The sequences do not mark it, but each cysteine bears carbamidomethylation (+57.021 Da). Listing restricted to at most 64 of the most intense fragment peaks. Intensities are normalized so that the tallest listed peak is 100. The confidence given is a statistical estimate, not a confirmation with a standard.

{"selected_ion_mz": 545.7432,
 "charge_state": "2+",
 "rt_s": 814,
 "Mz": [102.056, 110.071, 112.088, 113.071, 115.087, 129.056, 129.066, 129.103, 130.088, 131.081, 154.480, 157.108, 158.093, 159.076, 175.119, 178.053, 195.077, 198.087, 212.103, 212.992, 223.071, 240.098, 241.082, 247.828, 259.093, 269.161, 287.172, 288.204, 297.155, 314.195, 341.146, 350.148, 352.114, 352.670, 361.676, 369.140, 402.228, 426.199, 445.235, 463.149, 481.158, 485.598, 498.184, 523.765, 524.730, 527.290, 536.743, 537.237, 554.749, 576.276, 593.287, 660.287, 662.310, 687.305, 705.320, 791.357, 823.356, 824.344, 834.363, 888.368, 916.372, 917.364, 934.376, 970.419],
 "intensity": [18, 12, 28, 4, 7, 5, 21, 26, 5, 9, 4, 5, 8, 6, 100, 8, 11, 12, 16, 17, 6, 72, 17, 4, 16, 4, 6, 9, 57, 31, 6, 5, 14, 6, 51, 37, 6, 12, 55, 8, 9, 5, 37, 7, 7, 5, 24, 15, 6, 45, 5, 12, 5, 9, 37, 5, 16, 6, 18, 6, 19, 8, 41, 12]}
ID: [-17.0265]-QQEEMMRR
Chance of being right: 90%
Also possible: none found
PTMs: cyclisation to pyroglutamate on the N-terminus; Formula: C42H71N15O15S2; Error: +2.1 ppm; Cleavages seen: 4 of 7; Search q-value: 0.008; Taxon: Homo sapiens; Precursor neutral mass: 1089.472 Da; Residues the ladder does not order: Q1-Q2, M5-R7
Fragment ions: {"y1": 175.119, "y4²⁺": 297.155, "y5²⁺": 361.676, "y6²⁺": 426.199, "b2": 240.098, "b3": 369.140, "b4": 498.184, "b7": 916.372, "y1-H2O": 157.108, "y1-NH3": 158.093, "y2-NH3": 314.195, "y3-NH3": 445.235, "y4-NH3": 576.276, "y5-NH3": 705.320, "y5-H2O²⁺": 352.670, "y6-NH3": 834.363, "b2-NH3": 223.071, "b3-NH3": 352.114, "b4-NH3": 481.158, "a2": 212.103, "a3": 341.146, "a7": 888.368, "prec-H2O²⁺": 536.743, "int. EE-H2O": 241.082, "int. EE": 259.093, "immonium E": 102.056, "immonium R-NH3": 112.088}

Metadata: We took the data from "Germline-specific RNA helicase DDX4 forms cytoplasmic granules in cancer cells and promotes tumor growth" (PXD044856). The biological source of the sample is Homo sapiens. Immunoprecipitation with anti-DDX4 or control IgG; peptides separated on a 15 cm C18 nano-column with a 40 min gradient on Easy-nLC1200 coupled to Q Exactive HF, data-dependent top-10 HCD. Sample details: treatment: anti-DDX4 immunoprecipitation; extract: immunoprecipitate. The digest was prepared with trypsin. Fragmentation = HCD.